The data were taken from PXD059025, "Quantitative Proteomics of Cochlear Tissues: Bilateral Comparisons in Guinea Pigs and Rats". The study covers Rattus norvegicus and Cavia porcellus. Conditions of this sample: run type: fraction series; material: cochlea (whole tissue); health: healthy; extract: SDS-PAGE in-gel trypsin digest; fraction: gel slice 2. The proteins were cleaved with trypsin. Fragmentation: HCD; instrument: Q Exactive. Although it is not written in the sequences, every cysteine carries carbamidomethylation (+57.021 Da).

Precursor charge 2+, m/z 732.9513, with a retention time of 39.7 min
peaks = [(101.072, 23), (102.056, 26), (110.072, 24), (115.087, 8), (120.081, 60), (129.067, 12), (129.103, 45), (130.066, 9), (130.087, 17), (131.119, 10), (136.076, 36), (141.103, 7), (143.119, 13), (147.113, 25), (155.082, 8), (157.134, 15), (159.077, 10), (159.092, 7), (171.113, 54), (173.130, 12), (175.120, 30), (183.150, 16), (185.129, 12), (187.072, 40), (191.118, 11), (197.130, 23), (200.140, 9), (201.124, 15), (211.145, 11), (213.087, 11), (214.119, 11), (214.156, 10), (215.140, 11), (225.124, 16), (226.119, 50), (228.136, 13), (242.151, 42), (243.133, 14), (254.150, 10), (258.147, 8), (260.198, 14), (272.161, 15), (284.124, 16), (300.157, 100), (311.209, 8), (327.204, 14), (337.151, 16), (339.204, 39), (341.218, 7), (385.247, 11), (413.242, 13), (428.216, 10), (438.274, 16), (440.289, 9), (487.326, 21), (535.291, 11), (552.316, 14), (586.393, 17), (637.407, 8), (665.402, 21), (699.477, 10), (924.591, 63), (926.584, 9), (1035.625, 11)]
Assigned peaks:
mz,ion
147.113,y1
260.198,y2
487.326,y4
586.393,y5
699.477,y6
924.591,y8
171.113,b2
300.157,b3
413.242,b4
129.103,y1-H2O
130.087,y1-NH3
1035.625,y9-NH3
143.119,a2
272.161,a3
385.247,a4
327.204,internal IVN
339.204,internal LQP
341.218,internal QIV
428.216,internal GELQ
438.274,internal PQIV
440.289,internal IVNL
552.316,internal PQIVN
665.402,internal PQIVNL
101.072,Imm-Q
102.056,Imm-E
Likeliest peptide: IGELQPQIVNLLK, 99%
Elemental formula: C67H117N17O19
Cleavages seen: 9 of 12
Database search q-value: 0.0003
Protein match: Collagen type VI alpha 3 chain (COL6A3, A0A286XZP1)
Residues: 368-380
Precursor neutral mass: 1463.888 Da
Order taken from the database: I1-G2, P6-Q7, N10-L11